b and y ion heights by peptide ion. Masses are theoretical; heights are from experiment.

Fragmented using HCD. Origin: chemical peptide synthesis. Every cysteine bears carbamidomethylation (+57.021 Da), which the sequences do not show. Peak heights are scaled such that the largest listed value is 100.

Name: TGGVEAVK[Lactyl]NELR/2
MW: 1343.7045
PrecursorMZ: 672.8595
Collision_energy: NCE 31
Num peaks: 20
159.076 43 b2
175.119 100 y1
216.098 87 b3
288.203 12 y2
315.166 27 b4
415.740 10 y6^2+
417.246 12 y3
444.209 37 b5
451.259 6 y7^2+
515.246 16 b6
531.289 35 y4
614.314 24 b7
731.405 42 y5
830.473 51 y6
901.510 75 y7
1030.553 56 y8
1057.516 2 b10
1129.621 2 y9
1186.643 6 y10
1243.664 5 y11

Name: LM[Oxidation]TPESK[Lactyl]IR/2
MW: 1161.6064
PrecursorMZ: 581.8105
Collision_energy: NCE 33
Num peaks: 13
175.119 20 y1
261.127 36 b2
288.203 4 y2
362.174 10 b3
401.227 16 y6^2+
451.751 2 y7^2+
488.319 3 y3
525.268 5 y8^2+
575.351 16 y4
704.394 11 y5
801.446 100 y6
902.494 61 y7
1049.530 2 y8

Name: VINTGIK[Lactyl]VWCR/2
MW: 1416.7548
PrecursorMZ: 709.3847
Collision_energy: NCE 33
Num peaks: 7
175.119 63 y1
213.160 100 b2
327.203 38 b3
428.250 9 b4
485.272 22 b5
495.763 15 y7^2+
990.519 77 y7

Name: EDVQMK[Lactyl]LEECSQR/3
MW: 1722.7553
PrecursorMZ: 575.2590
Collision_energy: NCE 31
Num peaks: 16
175.119 100 y1
195.608 4 y3^2+
245.077 26 b2
303.178 19 y2
344.145 38 b3
390.210 55 y3
458.726 3 b7^2+
461.208 2 y7^2+
472.204 40 b4
523.247 3 b8^2+
603.244 31 b5
679.283 4 y5
775.329 3 b12^2+
803.360 30 b6
916.444 1 b7
1045.487 2 b8

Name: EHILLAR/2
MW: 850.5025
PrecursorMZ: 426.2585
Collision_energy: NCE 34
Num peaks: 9
175.119 51 y1
246.156 12 y2
267.109 42 b2
359.240 20 y3
361.737 17 y6^2+
380.193 12 b3
472.324 70 y4
493.277 2 b4
585.408 100 y5

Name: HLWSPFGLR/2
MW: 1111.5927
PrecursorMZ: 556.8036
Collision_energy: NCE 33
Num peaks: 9
175.119 13 y1
251.150 46 b2
288.203 2 y2
345.224 2 y3
437.230 2 b3
589.346 12 y5
676.378 21 y6
862.457 100 y7
975.541 31 y8

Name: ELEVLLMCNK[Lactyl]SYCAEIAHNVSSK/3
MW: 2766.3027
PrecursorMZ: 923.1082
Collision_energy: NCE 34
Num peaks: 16
147.113 21 y1
234.145 24 y2
243.134 94 b2
321.177 54 y3
372.177 100 b3
420.245 21 y4
471.245 50 b4
534.288 52 y5
584.329 30 b5
671.347 59 y6
697.413 8 b6
742.384 81 y7
828.454 6 b7
855.468 32 y8
984.511 30 y9
1055.548 39 y10

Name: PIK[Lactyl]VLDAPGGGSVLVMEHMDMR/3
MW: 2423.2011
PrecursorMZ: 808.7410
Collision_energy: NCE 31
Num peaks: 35
175.119 100 y1
211.097 1 y3^2+
211.144 13 b2
306.159 44 y2
411.260 75 b3
421.186 12 y3
482.279 3 b9^2+
510.329 19 b4
524.722 6 y8^2+
539.301 2 b11^2+
552.227 12 y4
581.264 6 y9^2+
582.817 1 b12^2+
623.413 4 b5
738.440 14 b6
759.847 2 y14^2+
818.328 10 y6
843.892 6 y16^2+
901.405 2 y17^2+
936.998 3 b18^2+
949.369 49 y7
957.947 13 y18^2+
963.551 3 b9
1002.518 1 b19^2+
1007.481 4 y19^2+
1048.437 18 y8
1077.594 1 b11
1107.539 6 y20^2+
1161.521 7 y9
1263.694 3 b13
1347.622 2 y11
1461.665 1 y13
1518.686 2 y14
1615.739 4 y15
1801.803 1 y17

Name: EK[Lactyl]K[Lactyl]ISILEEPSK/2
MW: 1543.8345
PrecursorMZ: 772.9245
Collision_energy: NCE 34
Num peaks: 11
147.113 63 y1
234.145 23 y2
330.166 35 b2
331.198 100 y3
460.240 18 y4
530.282 28 b3
589.283 24 y5
702.367 22 y6
815.451 13 y7
902.483 67 y8
1015.567 32 y9